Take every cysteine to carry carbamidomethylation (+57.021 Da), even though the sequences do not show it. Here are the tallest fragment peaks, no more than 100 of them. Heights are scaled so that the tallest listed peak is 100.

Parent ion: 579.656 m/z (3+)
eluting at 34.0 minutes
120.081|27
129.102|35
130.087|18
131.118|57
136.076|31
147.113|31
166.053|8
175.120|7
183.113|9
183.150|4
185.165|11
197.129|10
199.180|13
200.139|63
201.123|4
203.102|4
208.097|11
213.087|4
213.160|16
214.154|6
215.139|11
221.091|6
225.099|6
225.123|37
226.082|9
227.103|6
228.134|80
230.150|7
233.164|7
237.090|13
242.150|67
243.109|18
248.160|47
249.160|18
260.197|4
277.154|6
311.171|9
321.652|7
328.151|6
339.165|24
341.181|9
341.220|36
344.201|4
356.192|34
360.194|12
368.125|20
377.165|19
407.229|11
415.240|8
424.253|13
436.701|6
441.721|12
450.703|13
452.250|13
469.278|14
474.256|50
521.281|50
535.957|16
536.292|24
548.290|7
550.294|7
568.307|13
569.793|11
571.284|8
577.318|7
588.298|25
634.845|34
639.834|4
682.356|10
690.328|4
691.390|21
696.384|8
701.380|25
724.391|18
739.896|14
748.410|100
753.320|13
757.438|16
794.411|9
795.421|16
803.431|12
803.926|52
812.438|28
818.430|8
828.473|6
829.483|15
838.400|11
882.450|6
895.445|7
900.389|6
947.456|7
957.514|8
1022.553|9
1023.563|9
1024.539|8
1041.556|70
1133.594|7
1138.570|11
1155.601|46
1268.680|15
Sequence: IQNLINPDKLNPETK
Probability: 0.99
Other candidates: none
Monoisotopic mass: 1735.9468 Da
Backbone bonds with an ion: 12 of 14
Interpreted peaks:
| m/z | ion |
|---|---|
| 129.102 | y1-H2O |
| 130.087 | y1-NH3 |
| 147.113 | y1 |
| 200.139 | int. NL-CO |
| 213.087 | int. PD |
| 214.154 | a2 |
| 225.123 | b2-NH3 |
| 227.103 | int. PE |
| 228.134 | int. NL |
| 230.150 | y2-H2O |
| 242.150 | b2 |
| 243.109 | int. QN |
| 248.160 | y2 |
| 328.151 | int. PET |
| 339.165 | b3-NH3 |
| 341.181 | int. PDK |
| 341.220 | int. NLI |
| 356.192 | b3 |
| 415.240 | y7^2 |
| 452.250 | b4-NH3 |
| 469.278 | b4 |
| 474.256 | y4 |
| 521.281 | y9^2 |
| 568.307 | int. PDKLN |
| 569.793 | y10-NH3^2 |
| 588.298 | y5 |
| 634.845 | y11^2 |
| 691.390 | y12^2 |
| 701.380 | y6 |
| 739.896 | y13-NH3^2 |
| 748.410 | y13^2 |
| 803.431 | y14-H2O^2 |
| 803.926 | y14-NH3^2 |
| 812.438 | y14^2 |
| 829.483 | y7 |
| 1024.539 | y9-NH3 |
| 1041.556 | y9 |
| 1138.570 | y10-NH3 |
| 1155.601 | y10 |
| 1268.680 | y11 |

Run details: The sample was obtained from Psylliodes chrysocephalus. Conditions of this sample: material: whole body, adult females (pool of 4). The digest was prepared with trypsin. Run on Q Exactive, fragmented with HCD.